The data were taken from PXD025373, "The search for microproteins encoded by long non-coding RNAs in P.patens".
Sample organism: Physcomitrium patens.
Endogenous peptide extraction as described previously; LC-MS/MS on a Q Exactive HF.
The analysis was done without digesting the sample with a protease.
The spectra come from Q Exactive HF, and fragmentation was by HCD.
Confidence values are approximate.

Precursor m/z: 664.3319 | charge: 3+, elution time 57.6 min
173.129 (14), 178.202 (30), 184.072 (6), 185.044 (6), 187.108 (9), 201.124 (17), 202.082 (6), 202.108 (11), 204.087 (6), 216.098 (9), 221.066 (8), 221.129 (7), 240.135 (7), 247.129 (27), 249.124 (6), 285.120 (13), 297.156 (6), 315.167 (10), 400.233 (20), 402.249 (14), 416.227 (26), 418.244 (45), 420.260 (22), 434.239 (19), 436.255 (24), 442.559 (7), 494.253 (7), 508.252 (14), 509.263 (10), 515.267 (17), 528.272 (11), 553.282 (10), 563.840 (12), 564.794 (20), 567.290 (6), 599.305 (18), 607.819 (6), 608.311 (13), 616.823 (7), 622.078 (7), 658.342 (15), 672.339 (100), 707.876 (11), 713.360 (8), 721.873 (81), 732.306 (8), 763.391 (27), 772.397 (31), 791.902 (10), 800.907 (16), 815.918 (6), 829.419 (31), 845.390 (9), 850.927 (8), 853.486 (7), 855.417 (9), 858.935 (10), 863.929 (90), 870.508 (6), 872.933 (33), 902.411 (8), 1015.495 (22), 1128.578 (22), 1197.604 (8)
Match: DVENHHLGILSQVTGGSLD
Conf.: 99%
Chemical formula: C84H135N25O31 | Matched intensity: 61% | Backbone bonds with an ion: 12 of 18 | Source protein: Inhibitor I9 domain-containing protein (LOC112275146, A0A2K1IN07) | Organism: Physcomitrium patens | Measured neutral mass: 1989.974 Da | Residues the ladder does not order: D1-H6, L18-D19
Fragment assignments: 247.129 = y2 | 732.306 = b6 | 845.390 = b7 | 902.411 = b8 | 1015.495 = b9 | 508.252 = b9 2+ | 1128.578 = b10 | 564.794 = b10 2+ | 608.311 = b11 2+ | 672.339 = b12 2+ | 721.873 = b13 2+ | 772.397 = b14 2+ | 800.907 = b15 2+ | 829.419 = b16 2+ | 872.933 = b17 2+ | 815.918 = y16-NH3 2+ | 1197.604 = b11-H2O | 599.305 = b11-H2O 2+ | 713.360 = b13-NH3 2+ | 763.391 = b14-H2O 2+ | 791.902 = b15-H2O 2+ | 863.929 = b17-H2O 2+ | 187.108 = a2 | 173.129 = int. LS-CO | 184.072 = int. GGS-H2O | 201.124 = int. LS | 202.082 = int. GGS | 216.098 = int. SQ | 297.156 = int. SQV-H2O | 315.167 = int. SQV